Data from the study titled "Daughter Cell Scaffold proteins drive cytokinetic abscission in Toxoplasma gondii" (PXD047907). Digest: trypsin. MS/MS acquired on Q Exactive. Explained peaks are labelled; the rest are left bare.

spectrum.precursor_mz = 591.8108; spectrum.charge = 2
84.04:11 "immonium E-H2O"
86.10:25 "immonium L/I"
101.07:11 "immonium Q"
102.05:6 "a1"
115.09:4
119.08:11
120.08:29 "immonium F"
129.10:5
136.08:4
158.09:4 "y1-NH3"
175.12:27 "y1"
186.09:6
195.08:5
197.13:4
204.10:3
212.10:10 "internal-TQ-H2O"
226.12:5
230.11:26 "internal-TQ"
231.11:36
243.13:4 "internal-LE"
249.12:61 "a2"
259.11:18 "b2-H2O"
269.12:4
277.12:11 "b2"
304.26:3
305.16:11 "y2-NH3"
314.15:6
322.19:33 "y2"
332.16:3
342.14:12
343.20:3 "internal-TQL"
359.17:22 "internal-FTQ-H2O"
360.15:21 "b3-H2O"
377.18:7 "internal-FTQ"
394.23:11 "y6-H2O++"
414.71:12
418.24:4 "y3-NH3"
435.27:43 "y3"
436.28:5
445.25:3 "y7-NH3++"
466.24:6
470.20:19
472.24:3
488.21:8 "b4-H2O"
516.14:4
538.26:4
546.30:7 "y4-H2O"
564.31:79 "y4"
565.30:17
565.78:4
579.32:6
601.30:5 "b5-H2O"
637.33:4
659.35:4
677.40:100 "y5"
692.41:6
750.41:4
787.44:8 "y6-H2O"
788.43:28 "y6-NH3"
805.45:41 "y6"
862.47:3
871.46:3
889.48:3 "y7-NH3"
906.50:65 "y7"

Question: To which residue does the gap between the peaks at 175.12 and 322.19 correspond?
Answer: The gap equals 147.07 and corresponds to phenylalanine (F), which has a residue mass of 147.07.

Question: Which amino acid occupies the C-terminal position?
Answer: R (arginine).

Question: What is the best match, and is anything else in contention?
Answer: EFTQLEIFR
Conf.: 0.99

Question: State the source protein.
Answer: Eukaryotic translation initiation factor 3 subunit B (TGGT1_222860, A0A125YS98), residues 466 to 474.

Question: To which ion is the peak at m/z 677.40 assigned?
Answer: It is y5 at m/z 677.40: the last 5 residues (LEIFR), charge 1+.

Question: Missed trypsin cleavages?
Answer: Missed sites: 0.